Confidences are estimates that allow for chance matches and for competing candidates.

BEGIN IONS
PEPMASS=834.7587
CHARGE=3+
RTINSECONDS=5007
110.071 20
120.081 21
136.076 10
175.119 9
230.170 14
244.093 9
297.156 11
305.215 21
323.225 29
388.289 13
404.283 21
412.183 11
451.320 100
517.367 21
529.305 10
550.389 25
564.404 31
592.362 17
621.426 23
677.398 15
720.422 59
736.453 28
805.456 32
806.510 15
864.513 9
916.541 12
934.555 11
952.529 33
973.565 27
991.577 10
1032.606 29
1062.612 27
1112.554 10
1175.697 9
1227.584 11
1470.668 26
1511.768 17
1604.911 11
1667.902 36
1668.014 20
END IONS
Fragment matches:
451.320: y1
550.389: y2
621.426: y3
736.453: y4
864.513: y5
1032.606: y7
404.283: b1
517.367: b2
677.398: b3
805.456: b4
952.529: b5
1112.554: b6
1227.584: b7
1470.668: b9
244.093: internal DQ
297.156: internal PAQ
412.183: internal QDPA
120.081: imm(F)
305.215: intact tag
Peptide: [+304.2071]-VLC[+57.0215]QFC[+57.0215]DQDPAQDAVK[+304.2071] (99%)
Molecular formula: C95[13C]14H174N24[15N]4O34S2
Calculated monoisotopic mass: 2501.2540 Da
Precursor mass error: +0.1 ppm
Bond coverage: 13 of 15
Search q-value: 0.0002
Likely interfering peptide: [+304.2071]-SSIQITGALEDQM[+15.9949]NQLK[+304.2071], charge 3, m/z 834.12; its peaks: y2 564.404, b3 592.362, b4 720.422, y4 806.510, b6 934.555, b7 991.577, b8 1062.612, b9 1175.697

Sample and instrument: Sampled organism(s): Rattus norvegicus. Sample details: material: hippocampus; time: young adult (8 weeks old at start); tmt mix: ethanol gavage and water gavage rats; fraction: 1. Digest: trypsin. Analysis was carried out on Q Exactive HF.